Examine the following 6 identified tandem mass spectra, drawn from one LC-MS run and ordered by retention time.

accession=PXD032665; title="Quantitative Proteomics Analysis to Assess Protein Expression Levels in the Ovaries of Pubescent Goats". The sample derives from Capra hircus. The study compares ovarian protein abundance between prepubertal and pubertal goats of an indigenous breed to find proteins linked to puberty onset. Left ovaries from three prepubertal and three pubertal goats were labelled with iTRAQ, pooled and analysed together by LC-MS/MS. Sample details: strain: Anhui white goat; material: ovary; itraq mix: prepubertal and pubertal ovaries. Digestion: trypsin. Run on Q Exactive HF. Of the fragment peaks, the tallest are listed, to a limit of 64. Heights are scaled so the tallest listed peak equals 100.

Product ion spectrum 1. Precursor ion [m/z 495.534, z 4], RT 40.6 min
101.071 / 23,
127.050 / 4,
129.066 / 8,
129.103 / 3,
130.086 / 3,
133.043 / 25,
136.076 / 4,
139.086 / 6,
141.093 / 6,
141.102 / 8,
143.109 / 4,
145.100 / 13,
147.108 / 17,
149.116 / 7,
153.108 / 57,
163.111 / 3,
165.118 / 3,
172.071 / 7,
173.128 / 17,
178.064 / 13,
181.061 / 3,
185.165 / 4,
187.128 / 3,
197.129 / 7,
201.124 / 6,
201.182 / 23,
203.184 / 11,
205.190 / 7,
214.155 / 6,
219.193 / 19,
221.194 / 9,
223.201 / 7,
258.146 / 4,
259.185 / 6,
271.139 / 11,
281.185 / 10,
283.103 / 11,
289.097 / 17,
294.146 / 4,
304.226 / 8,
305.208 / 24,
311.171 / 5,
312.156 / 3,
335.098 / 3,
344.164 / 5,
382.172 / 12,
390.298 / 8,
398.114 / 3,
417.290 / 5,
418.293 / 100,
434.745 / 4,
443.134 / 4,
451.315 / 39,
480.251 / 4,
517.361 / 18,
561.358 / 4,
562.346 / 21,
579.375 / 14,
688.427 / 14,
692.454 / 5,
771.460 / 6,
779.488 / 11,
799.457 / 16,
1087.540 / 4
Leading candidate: (+304.21)-LVD(-18.01)GQC(+57.02)QISLQK(+304.21), probability 85%
Mods: an iTRAQ 8-plex tag on the N-terminus, dehydration on D3, carbamidomethylation on C6 and an iTRAQ 8-plex tag on K12
Bonds covered: 8 of 11
Stretches of unproven order: D3-Q5, C6-Q7
Interpreted peaks:
101.071 / 23 = imm. Q,
127.050 / 4 = unassigned,
129.066 / 8 = unassigned,
129.103 / 3 = unassigned,
130.086 / 3 = unassigned,
133.043 / 25 = imm. C(cam),
136.076 / 4 = unassigned,
139.086 / 6 = unassigned,
141.093 / 6 = unassigned,
141.102 / 8 = unassigned,
143.109 / 4 = unassigned,
145.100 / 13 = unassigned,
147.108 / 17 = unassigned,
149.116 / 7 = unassigned,
153.108 / 57 = unassigned,
163.111 / 3 = unassigned,
165.118 / 3 = unassigned,
172.071 / 7 = unassigned,
173.128 / 17 = unassigned,
178.064 / 13 = unassigned,
181.061 / 3 = unassigned,
185.165 / 4 = unassigned,
187.128 / 3 = unassigned,
197.129 / 7 = unassigned,
201.124 / 6 = unassigned,
201.182 / 23 = unassigned,
203.184 / 11 = unassigned,
205.190 / 7 = unassigned,
214.155 / 6 = unassigned,
219.193 / 19 = unassigned,
221.194 / 9 = unassigned,
223.201 / 7 = unassigned,
258.146 / 4 = unassigned,
259.185 / 6 = unassigned,
271.139 / 11 = unassigned,
281.185 / 10 = unassigned,
283.103 / 11 = D(-18.01)GQ internal,
289.097 / 17 = unassigned,
294.146 / 4 = unassigned,
304.226 / 8 = unassigned,
305.208 / 24 = whole tag,
311.171 / 5 = unassigned,
312.156 / 3 = unassigned,
335.098 / 3 = unassigned,
344.164 / 5 = unassigned,
382.172 / 12 = VD(-18.01)GQ internal,
390.298 / 8 = a1,
398.114 / 3 = unassigned,
417.290 / 5 = unassigned,
418.293 / 100 = b1,
434.745 / 4 = unassigned,
443.134 / 4 = D(-18.01)GQC(+57.02) internal,
451.315 / 39 = y1,
480.251 / 4 = unassigned,
517.361 / 18 = b2,
561.358 / 4 = y2-H2O,
562.346 / 21 = y2-NH3,
579.375 / 14 = y2,
688.427 / 14 = unassigned,
692.454 / 5 = y3,
771.460 / 6 = a5,
779.488 / 11 = y4,
799.457 / 16 = b5,
1087.540 / 4 = b7

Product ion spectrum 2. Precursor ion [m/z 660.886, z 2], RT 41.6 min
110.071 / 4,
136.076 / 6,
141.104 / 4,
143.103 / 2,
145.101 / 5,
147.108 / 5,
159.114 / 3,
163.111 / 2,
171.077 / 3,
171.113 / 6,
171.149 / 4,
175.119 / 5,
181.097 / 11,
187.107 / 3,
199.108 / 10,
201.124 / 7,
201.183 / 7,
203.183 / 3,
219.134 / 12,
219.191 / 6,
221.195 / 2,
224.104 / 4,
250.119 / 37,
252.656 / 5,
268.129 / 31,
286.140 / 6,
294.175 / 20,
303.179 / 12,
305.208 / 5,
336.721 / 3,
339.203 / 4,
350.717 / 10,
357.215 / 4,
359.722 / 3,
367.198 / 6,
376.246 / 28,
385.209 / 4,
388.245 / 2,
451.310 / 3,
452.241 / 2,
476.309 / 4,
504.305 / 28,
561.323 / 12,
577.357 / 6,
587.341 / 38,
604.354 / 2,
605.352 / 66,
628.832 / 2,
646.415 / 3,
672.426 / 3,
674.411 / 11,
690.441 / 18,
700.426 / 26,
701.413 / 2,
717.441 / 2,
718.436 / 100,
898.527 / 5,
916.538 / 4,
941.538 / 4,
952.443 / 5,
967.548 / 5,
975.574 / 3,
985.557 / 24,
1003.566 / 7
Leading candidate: (+304.21)-AQTLPTSVVT, probability 99%
Mods: an iTRAQ 8-plex tag on the N-terminus
Bonds covered: 7 of 9
Organism: Capra hircus
Termini: one end was not made by the enzyme
Stretches of unproven order: P5-T6, V9-T10
Interpreted peaks:
110.071 / 4 = unassigned,
136.076 / 6 = unassigned,
141.104 / 4 = unassigned,
143.103 / 2 = unassigned,
145.101 / 5 = unassigned,
147.108 / 5 = unassigned,
159.114 / 3 = unassigned,
163.111 / 2 = unassigned,
171.077 / 3 = unassigned,
171.113 / 6 = PT-CO internal,
171.149 / 4 = unassigned,
175.119 / 5 = unassigned,
181.097 / 11 = PT-H2O internal,
187.107 / 3 = SV internal,
199.108 / 10 = PT internal,
201.124 / 7 = y2-H2O,
201.183 / 7 = unassigned,
203.183 / 3 = unassigned,
219.134 / 12 = y2,
219.191 / 6 = unassigned,
221.195 / 2 = unassigned,
224.104 / 4 = unassigned,
250.119 / 37 = unassigned,
252.656 / 5 = unassigned,
268.129 / 31 = PTS-H2O internal,
286.140 / 6 = PTS internal,
294.175 / 20 = unassigned,
303.179 / 12 = unassigned,
305.208 / 5 = unassigned,
336.721 / 3 = unassigned,
339.203 / 4 = unassigned,
350.717 / 10 = unassigned,
357.215 / 4 = unassigned,
359.722 / 3 = unassigned,
367.198 / 6 = unassigned,
376.246 / 28 = b1,
385.209 / 4 = unassigned,
388.245 / 2 = unassigned,
451.310 / 3 = unassigned,
452.241 / 2 = unassigned,
476.309 / 4 = a2,
504.305 / 28 = b2,
561.323 / 12 = unassigned,
577.357 / 6 = a3,
587.341 / 38 = b3-H2O,
604.354 / 2 = unassigned,
605.352 / 66 = b3,
628.832 / 2 = unassigned,
646.415 / 3 = unassigned,
672.426 / 3 = unassigned,
674.411 / 11 = unassigned,
690.441 / 18 = a4,
700.426 / 26 = b4-H2O,
701.413 / 2 = b4-NH3,
717.441 / 2 = unassigned,
718.436 / 100 = b4,
898.527 / 5 = b6-H2O,
916.538 / 4 = b6,
941.538 / 4 = unassigned,
952.443 / 5 = unassigned,
967.548 / 5 = unassigned,
975.574 / 3 = a7,
985.557 / 24 = b7-H2O,
1003.566 / 7 = b7

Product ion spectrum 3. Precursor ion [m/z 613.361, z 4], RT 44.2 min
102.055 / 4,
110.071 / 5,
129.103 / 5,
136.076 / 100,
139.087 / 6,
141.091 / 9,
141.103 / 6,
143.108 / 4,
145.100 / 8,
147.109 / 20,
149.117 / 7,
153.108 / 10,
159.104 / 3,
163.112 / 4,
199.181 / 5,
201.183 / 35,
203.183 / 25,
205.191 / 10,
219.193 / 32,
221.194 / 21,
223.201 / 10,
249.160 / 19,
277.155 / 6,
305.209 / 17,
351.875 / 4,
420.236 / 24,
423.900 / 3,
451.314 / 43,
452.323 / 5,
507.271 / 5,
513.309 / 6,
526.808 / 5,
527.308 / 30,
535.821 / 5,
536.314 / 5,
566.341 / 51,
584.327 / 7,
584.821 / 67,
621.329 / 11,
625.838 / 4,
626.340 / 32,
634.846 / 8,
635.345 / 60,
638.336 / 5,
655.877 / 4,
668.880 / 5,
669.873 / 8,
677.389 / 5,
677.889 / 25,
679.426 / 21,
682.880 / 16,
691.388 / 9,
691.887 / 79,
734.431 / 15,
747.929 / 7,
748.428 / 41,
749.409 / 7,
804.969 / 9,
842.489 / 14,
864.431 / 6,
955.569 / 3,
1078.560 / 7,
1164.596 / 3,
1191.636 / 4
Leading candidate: (+304.21)-DSNK(+304.21)N(+0.98)TLIIYLDK(+304.21), probability 95%
Mods: an iTRAQ 8-plex tag on the N-terminus, an iTRAQ 8-plex tag on K4, deamidation on N5 and an iTRAQ 8-plex tag on K13
Bonds covered: 11 of 12
Stretches of unproven order: N3-K4
Interpreted peaks:
102.055 / 4 = unassigned,
110.071 / 5 = unassigned,
129.103 / 5 = unassigned,
136.076 / 100 = imm. Y,
139.087 / 6 = unassigned,
141.091 / 9 = unassigned,
141.103 / 6 = unassigned,
143.108 / 4 = unassigned,
145.100 / 8 = unassigned,
147.109 / 20 = unassigned,
149.117 / 7 = unassigned,
153.108 / 10 = unassigned,
159.104 / 3 = unassigned,
163.112 / 4 = unassigned,
199.181 / 5 = unassigned,
201.183 / 35 = unassigned,
203.183 / 25 = unassigned,
205.191 / 10 = unassigned,
219.193 / 32 = unassigned,
221.194 / 21 = unassigned,
223.201 / 10 = unassigned,
249.160 / 19 = IY-CO internal,
277.155 / 6 = IY internal,
305.209 / 17 = whole tag,
351.875 / 4 = unassigned,
420.236 / 24 = b1,
423.900 / 3 = unassigned,
451.314 / 43 = y1,
452.323 / 5 = unassigned,
507.271 / 5 = b2,
513.309 / 6 = unassigned,
526.808 / 5 = unassigned,
527.308 / 30 = b4++,
535.821 / 5 = unassigned,
536.314 / 5 = unassigned,
566.341 / 51 = y2,
584.327 / 7 = unassigned,
584.821 / 67 = b5++,
621.329 / 11 = unassigned,
625.838 / 4 = unassigned,
626.340 / 32 = b6-H2O++,
634.846 / 8 = unassigned,
635.345 / 60 = b6++,
638.336 / 5 = unassigned,
655.877 / 4 = unassigned,
668.880 / 5 = unassigned,
669.873 / 8 = unassigned,
677.389 / 5 = unassigned,
677.889 / 25 = unassigned,
679.426 / 21 = y3,
682.880 / 16 = b7-H2O++,
691.388 / 9 = unassigned,
691.887 / 79 = b7++,
734.431 / 15 = unassigned,
747.929 / 7 = unassigned,
748.428 / 41 = b8++,
749.409 / 7 = SNK(+304.21)N(+0.98) internal,
804.969 / 9 = b9++,
842.489 / 14 = y4,
864.431 / 6 = unassigned,
955.569 / 3 = y5,
1078.560 / 7 = unassigned,
1164.596 / 3 = unassigned,
1191.636 / 4 = unassigned

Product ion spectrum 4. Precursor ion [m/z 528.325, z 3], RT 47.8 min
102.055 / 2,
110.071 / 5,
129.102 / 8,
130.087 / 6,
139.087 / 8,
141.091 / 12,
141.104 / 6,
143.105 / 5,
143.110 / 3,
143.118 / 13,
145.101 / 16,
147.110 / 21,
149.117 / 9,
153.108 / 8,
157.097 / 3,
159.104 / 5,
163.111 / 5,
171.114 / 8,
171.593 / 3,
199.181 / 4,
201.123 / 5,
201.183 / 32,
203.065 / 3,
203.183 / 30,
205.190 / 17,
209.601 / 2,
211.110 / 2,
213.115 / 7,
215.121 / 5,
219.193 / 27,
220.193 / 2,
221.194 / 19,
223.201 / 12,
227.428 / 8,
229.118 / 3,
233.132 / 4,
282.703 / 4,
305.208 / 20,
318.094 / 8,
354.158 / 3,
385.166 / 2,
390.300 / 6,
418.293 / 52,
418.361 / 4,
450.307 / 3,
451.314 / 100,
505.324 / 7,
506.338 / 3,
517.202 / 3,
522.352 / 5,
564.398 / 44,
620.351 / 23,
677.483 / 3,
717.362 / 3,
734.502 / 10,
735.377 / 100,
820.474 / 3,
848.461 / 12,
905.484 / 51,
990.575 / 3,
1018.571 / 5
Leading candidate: (+304.21)-LSDDIGLLK(+304.21) at M+1, probability 99%
Mods: an iTRAQ 8-plex tag on the N-terminus and an iTRAQ 8-plex tag on K9
Bonds covered: 8 of 8
Stretches of unproven order: none
Interpreted peaks:
102.055 / 2 = unassigned,
110.071 / 5 = unassigned,
129.102 / 8 = unassigned,
130.087 / 6 = unassigned,
139.087 / 8 = unassigned,
141.091 / 12 = unassigned,
141.104 / 6 = unassigned,
143.105 / 5 = unassigned,
143.110 / 3 = unassigned,
143.118 / 13 = unassigned,
145.101 / 16 = unassigned,
147.110 / 21 = unassigned,
149.117 / 9 = unassigned,
153.108 / 8 = unassigned,
157.097 / 3 = unassigned,
159.104 / 5 = unassigned,
163.111 / 5 = unassigned,
171.114 / 8 = unassigned,
171.593 / 3 = unassigned,
199.181 / 4 = unassigned,
201.123 / 5 = DI-CO internal,
201.183 / 32 = unassigned,
203.065 / 3 = SD internal,
203.183 / 30 = unassigned,
205.190 / 17 = unassigned,
209.601 / 2 = unassigned,
211.110 / 2 = unassigned,
213.115 / 7 = unassigned,
215.121 / 5 = unassigned,
219.193 / 27 = unassigned,
220.193 / 2 = unassigned,
221.194 / 19 = unassigned,
223.201 / 12 = unassigned,
227.428 / 8 = unassigned,
229.118 / 3 = DI internal,
233.132 / 4 = unassigned,
282.703 / 4 = y2++,
305.208 / 20 = whole tag,
318.094 / 8 = unassigned,
354.158 / 3 = unassigned,
385.166 / 2 = unassigned,
390.300 / 6 = a1,
418.293 / 52 = b1,
418.361 / 4 = unassigned,
450.307 / 3 = unassigned,
451.314 / 100 = y1,
505.324 / 7 = b2,
506.338 / 3 = unassigned,
517.202 / 3 = unassigned,
522.352 / 5 = unassigned,
564.398 / 44 = y2,
620.351 / 23 = b3,
677.483 / 3 = y3,
717.362 / 3 = b4-H2O,
734.502 / 10 = y4,
735.377 / 100 = b4,
820.474 / 3 = unassigned,
848.461 / 12 = b5,
905.484 / 51 = b6,
990.575 / 3 = a7,
1018.571 / 5 = b7

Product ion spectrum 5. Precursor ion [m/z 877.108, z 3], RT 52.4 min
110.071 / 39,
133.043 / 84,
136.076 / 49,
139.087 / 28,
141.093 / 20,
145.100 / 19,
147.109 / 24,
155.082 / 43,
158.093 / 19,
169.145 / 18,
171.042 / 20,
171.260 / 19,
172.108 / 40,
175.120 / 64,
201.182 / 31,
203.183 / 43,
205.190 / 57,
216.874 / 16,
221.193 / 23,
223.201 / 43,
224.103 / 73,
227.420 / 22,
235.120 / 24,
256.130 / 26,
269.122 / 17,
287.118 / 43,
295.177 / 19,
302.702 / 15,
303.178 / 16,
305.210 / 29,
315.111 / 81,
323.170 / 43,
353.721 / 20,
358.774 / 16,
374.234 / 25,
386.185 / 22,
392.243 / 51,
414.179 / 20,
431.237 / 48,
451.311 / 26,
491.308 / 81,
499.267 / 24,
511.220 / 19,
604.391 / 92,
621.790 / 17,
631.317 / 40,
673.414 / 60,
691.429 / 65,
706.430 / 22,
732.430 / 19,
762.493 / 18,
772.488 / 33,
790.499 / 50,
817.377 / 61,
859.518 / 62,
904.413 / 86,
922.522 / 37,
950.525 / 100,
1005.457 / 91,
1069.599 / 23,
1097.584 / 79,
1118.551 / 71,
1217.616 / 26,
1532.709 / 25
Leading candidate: (+304.21)-SVLSVC(+57.02)FPGC(+57.02)VLTSGEAEQQR at M+1, probability 99%
Mods: an iTRAQ 8-plex tag on the N-terminus, carbamidomethylation on C6 and carbamidomethylation on C10
Bonds covered: 16 of 20
Organism: Capra hircus
Stretches of unproven order: P8-C10, G15-E16, A17-E18
Interpreted peaks:
110.071 / 39 = unassigned,
133.043 / 84 = imm. C(cam),
136.076 / 49 = unassigned,
139.087 / 28 = unassigned,
141.093 / 20 = unassigned,
145.100 / 19 = unassigned,
147.109 / 24 = unassigned,
155.082 / 43 = PG internal,
158.093 / 19 = y1-NH3,
169.145 / 18 = unassigned,
171.042 / 20 = unassigned,
171.260 / 19 = unassigned,
172.108 / 40 = unassigned,
175.120 / 64 = y1,
201.182 / 31 = unassigned,
203.183 / 43 = unassigned,
205.190 / 57 = unassigned,
216.874 / 16 = unassigned,
221.193 / 23 = unassigned,
223.201 / 43 = unassigned,
224.103 / 73 = unassigned,
227.420 / 22 = unassigned,
235.120 / 24 = unassigned,
256.130 / 26 = unassigned,
269.122 / 17 = unassigned,
287.118 / 43 = unassigned,
295.177 / 19 = unassigned,
302.702 / 15 = unassigned,
303.178 / 16 = y2,
305.210 / 29 = whole tag,
315.111 / 81 = PGC(+57.02) internal,
323.170 / 43 = unassigned,
353.721 / 20 = unassigned,
358.774 / 16 = unassigned,
374.234 / 25 = unassigned,
386.185 / 22 = unassigned,
392.243 / 51 = b1,
414.179 / 20 = PGC(+57.02)V internal,
431.237 / 48 = y3,
451.311 / 26 = unassigned,
491.308 / 81 = b2,
499.267 / 24 = unassigned,
511.220 / 19 = unassigned,
604.391 / 92 = b3,
621.790 / 17 = unassigned,
631.317 / 40 = y5,
673.414 / 60 = b4-H2O,
691.429 / 65 = b4,
706.430 / 22 = unassigned,
732.430 / 19 = unassigned,
762.493 / 18 = unassigned,
772.488 / 33 = b5-H2O,
790.499 / 50 = b5,
817.377 / 61 = y7,
859.518 / 62 = unassigned,
904.413 / 86 = y8,
922.522 / 37 = unassigned,
950.525 / 100 = b6,
1005.457 / 91 = y9,
1069.599 / 23 = a7,
1097.584 / 79 = b7,
1118.551 / 71 = y10,
1217.616 / 26 = y11,
1532.709 / 25 = unassigned

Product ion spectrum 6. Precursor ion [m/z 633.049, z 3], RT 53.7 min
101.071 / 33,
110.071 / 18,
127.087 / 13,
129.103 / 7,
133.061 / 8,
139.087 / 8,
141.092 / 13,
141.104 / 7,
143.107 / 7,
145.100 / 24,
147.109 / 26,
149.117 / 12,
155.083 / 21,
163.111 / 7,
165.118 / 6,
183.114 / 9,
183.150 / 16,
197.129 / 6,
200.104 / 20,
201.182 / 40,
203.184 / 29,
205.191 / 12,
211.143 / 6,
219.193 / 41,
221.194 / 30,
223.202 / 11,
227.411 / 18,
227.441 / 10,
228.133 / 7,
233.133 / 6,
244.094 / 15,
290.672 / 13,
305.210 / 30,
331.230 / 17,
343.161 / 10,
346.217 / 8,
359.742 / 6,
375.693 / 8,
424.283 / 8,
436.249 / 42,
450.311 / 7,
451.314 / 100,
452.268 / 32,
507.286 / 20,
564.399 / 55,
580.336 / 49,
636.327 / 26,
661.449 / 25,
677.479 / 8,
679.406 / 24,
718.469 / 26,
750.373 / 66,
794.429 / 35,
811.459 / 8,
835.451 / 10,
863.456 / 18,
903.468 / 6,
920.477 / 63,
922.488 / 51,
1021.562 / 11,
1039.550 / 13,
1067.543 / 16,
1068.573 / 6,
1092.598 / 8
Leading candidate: (+304.21)-FQVDQVAQLLK(+304.21), probability 99%
Mods: an iTRAQ 8-plex tag on the N-terminus and an iTRAQ 8-plex tag on K11
Bonds covered: 9 of 10
Termini: one end was not made by the enzyme
Stretches of unproven order: F1-Q2
Interpreted peaks:
101.071 / 33 = imm. Q,
110.071 / 18 = unassigned,
127.087 / 13 = unassigned,
129.103 / 7 = unassigned,
133.061 / 8 = unassigned,
139.087 / 8 = unassigned,
141.092 / 13 = unassigned,
141.104 / 7 = unassigned,
143.107 / 7 = unassigned,
145.100 / 24 = unassigned,
147.109 / 26 = unassigned,
149.117 / 12 = unassigned,
155.083 / 21 = unassigned,
163.111 / 7 = unassigned,
165.118 / 6 = unassigned,
183.114 / 9 = unassigned,
183.150 / 16 = unassigned,
197.129 / 6 = unassigned,
200.104 / 20 = unassigned,
201.182 / 40 = unassigned,
203.184 / 29 = unassigned,
205.191 / 12 = unassigned,
211.143 / 6 = unassigned,
219.193 / 41 = unassigned,
221.194 / 30 = unassigned,
223.202 / 11 = unassigned,
227.411 / 18 = unassigned,
227.441 / 10 = unassigned,
228.133 / 7 = unassigned,
233.133 / 6 = unassigned,
244.094 / 15 = unassigned,
290.672 / 13 = unassigned,
305.210 / 30 = whole tag,
331.230 / 17 = unassigned,
343.161 / 10 = QVD internal,
346.217 / 8 = unassigned,
359.742 / 6 = unassigned,
375.693 / 8 = unassigned,
424.283 / 8 = a1,
436.249 / 42 = unassigned,
450.311 / 7 = unassigned,
451.314 / 100 = y1,
452.268 / 32 = unassigned,
507.286 / 20 = unassigned,
564.399 / 55 = y2,
580.336 / 49 = b2,
636.327 / 26 = unassigned,
661.449 / 25 = unassigned,
677.479 / 8 = y3,
679.406 / 24 = b3,
718.469 / 26 = unassigned,
750.373 / 66 = unassigned,
794.429 / 35 = b4,
811.459 / 8 = unassigned,
835.451 / 10 = unassigned,
863.456 / 18 = unassigned,
903.468 / 6 = unassigned,
920.477 / 63 = unassigned,
922.488 / 51 = b5,
1021.562 / 11 = b6,
1039.550 / 13 = unassigned,
1067.543 / 16 = unassigned,
1068.573 / 6 = unassigned,
1092.598 / 8 = b7